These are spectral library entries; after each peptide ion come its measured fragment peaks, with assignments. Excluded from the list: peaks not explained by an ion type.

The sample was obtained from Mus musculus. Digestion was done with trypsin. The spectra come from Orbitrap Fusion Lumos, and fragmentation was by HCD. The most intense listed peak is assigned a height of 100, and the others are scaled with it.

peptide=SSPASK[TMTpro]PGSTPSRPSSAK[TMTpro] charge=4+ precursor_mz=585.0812
- 141.1022 10 internal-PA-CO
- 169.0973 12 internal-PA
- 238.1190 10 internal-SPA-H2O
- 256.1295 8 internal-SPA
- 305.2147 20 cleaved tag
- 451.3207 4 y1
- 492.6086 4 y12^3
- 502.3316 15 internal-SK[TMTpro]-H2O
- 520.3412 7 internal-SK[TMTpro]
- 567.3341 11 y8^2
- 591.3813 4 y3-H2O
- 617.8604 4 y9^2
- 636.7115 7 y13^3
- 661.3749 7 y10^2
- 665.7226 7 y14^3
- 666.0568 10 y14^3 M+1
- 689.3946 4 y15^3
- 689.8834 19 y11^2
- 721.7545 4 y16^3
- 729.9021 7 y12-NH3^2
- 738.4113 100 y12^2
- 793.4747 6 y5
Confidence: firm, 99%

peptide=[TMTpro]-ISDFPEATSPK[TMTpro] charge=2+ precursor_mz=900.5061
- 227.1028 8 internal-PE
- 305.2148 28 cleaved tag
- 390.3039 23 a1
- 418.2991 47 b1
- 451.3202 18 y1
- 505.3323 11 b2
- 548.3729 100 y2
- 617.3904 5 y3-H2O
- 620.3582 90 b3
- 635.4074 32 y3
- 736.4526 15 y4
- 739.4327 18 a4
- 767.4294 47 b4
- 807.4897 15 y5
- 993.5175 24 b6
- 1033.5856 41 y7
- 1064.5580 9 b7
- 1165.6045 10 b8
- 1180.6510 21 y8
- 1252.6387 11 b9
- 1382.7095 8 y10
Confidence: firm, 99%

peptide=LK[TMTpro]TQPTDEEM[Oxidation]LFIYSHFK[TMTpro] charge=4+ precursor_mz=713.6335
- 101.0711 17 imm(Q)
- 120.0810 16 imm(F)
- 136.0758 13 imm(Y)
- 230.1137 20 internal-TQ
- 305.2147 40 cleaved tag
- 368.2275 15 y3^2
- 451.3206 67 y1
- 546.3944 100 b2
- 549.8159 14 y6^2
- 598.3893 51 y2
- 623.3537 14 y7^2
- 629.4323 16 b3-H2O
- 647.4420 24 b3
- 735.4491 30 y3
- 747.5066 14 a4
- 775.5002 31 b4
- 822.4809 41 y4
- 985.5453 57 y5
- 1007.0193 24 b14-NH3^2
- 1039.0142 19 y14^2
- 1098.6301 29 y6
- 1245.7015 23 y7
Confidence: good, 85%
Also possible: LK[TMTpro]TQP[Oxidation]TDEEMLFIYSHFK[TMTpro] [speculative, 15%]